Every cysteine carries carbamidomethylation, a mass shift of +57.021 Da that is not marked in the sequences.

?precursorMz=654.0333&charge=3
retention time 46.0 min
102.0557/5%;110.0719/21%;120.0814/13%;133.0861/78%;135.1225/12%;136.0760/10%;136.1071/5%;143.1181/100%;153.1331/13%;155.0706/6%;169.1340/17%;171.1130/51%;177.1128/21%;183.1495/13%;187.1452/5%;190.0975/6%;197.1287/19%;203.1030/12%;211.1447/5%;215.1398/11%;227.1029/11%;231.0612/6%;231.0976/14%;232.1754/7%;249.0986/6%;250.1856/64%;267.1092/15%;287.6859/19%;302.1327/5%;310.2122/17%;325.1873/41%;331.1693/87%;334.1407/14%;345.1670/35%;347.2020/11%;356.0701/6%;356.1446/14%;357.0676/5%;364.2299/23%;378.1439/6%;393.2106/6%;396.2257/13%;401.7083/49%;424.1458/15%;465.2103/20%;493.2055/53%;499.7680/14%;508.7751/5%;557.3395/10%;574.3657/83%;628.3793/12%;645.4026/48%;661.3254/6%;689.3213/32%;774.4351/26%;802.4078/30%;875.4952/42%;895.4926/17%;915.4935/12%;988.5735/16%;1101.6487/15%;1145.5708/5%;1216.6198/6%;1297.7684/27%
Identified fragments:
ion	m/z
imm(E)	102.0557
imm(H)	110.0719
y1-H2O	135.1225
y1-NH3	136.1071
a2	143.1181
y1	153.1331
internal PV-CO	169.1340
b2	171.1130
internal PL-CO	183.1495
internal LT-CO	187.1452
internal PV	197.1287
internal TE-CO	203.1030
internal PL	211.1447
internal LT	215.1398
internal PE	227.1029
internal TE	231.0976
y2-H2O	232.1754
internal EH-H2O	249.0986
y2	250.1856
internal EH	267.1092
y5^2	287.6859
internal TEA	302.1327
internal PVL	310.2122
internal PLN	325.1873
y3-NH3	347.2020
internal PEE	356.1446
y3	364.2299
internal APLN	396.2257
internal PEEH	493.2055
y5-NH3	557.3395
y5	574.3657
y6-NH3	628.3793
y6	645.4026
internal PEEHPV	689.3213
y8	875.4952
y16^2	895.4926
y9	988.5735
y10	1101.6487
y12	1297.7684
Candidate sequences:
1. VAPEEHPVLLTEAPLNPK(+6.02) (very strong, 99%)
Formula: C83[13C]6H144N22O27
Theoretical neutral mass: 1959.0773 Da
Precursor mass error: +0.4 ppm
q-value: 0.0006
Stretches of unproven order: V1-A2, P3-H6, P7-V8, T11-E12, P14-L15

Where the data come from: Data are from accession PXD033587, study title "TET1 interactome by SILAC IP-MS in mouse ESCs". The material is from Mus musculus. Conditions of this sample: material: embryonic stem cells; silac mix: Tet1 FLAG IP (light) vs empty vector IP (heavy). Proteins were digested with trypsin. Instrument: LTQ Orbitrap Velos; fragmentation: HCD.